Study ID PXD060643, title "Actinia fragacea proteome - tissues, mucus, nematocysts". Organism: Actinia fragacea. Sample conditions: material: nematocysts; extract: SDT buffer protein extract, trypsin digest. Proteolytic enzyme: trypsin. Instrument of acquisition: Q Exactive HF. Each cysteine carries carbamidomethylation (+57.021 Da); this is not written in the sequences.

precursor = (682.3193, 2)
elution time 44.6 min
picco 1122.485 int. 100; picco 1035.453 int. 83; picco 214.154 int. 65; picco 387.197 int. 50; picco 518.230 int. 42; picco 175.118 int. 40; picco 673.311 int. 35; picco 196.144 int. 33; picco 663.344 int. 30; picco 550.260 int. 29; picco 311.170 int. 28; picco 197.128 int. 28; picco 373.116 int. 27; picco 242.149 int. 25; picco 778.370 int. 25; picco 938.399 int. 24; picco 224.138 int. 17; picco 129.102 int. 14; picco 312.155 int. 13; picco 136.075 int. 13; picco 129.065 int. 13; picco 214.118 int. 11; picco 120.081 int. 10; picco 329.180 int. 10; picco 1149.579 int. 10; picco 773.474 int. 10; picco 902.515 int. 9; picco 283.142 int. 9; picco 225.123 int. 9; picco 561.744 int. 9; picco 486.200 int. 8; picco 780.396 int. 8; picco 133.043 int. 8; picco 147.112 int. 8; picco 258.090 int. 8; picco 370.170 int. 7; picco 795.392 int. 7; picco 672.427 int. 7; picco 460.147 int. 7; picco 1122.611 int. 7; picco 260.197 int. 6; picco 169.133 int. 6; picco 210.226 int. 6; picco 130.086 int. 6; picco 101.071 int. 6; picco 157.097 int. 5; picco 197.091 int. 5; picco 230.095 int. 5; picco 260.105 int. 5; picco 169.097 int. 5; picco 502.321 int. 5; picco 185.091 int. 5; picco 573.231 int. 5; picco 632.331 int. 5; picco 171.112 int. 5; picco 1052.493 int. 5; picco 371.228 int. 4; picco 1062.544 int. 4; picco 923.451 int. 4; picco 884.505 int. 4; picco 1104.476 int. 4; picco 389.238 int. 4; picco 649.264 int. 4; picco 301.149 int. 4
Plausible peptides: {"QISPCDLYPDR": 0.99}
Mods: only the fixed ones
Elemental formula: C58H90N16O20S
Precursor error: +0.2 ppm
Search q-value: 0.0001
Source protein: Mucin-5AC-like (LOC116293413, A0A6P8HLS4)
Neutral mass: 1362.624 Da
Residues whose order the peaks leave open: Q1-I2, P9-D10
Ion assignments: 1122.485 is y9; 1035.453 is y8; 214.154 is a2; 387.197 is y3; 518.230 is y8^2+; 175.118 is y1; 673.311 is precursor-H2O^2+; 663.344 is y5; 550.260 is y4; 311.170 is b3-H2O; 373.116 is int. PCD; 242.149 is b2; 778.370 is y6; 938.399 is y7; 224.138 is b2-H2O; 312.155 is b3-NH3; 136.075 is immonium Y; 329.180 is b3; 225.123 is b2-NH3; 561.744 is y9^2+; 486.200 is int. PCDL; 133.043 is immonium C(cam); 258.090 is int. PC; 370.170 is y3-NH3; 460.147 is int. SPCD; 101.071 is a1; 157.097 is int. SP-CO; 230.095 is int. PC-CO; 185.091 is int. SP; 1104.476 is y9-H2O; 649.264 is int. PCDLY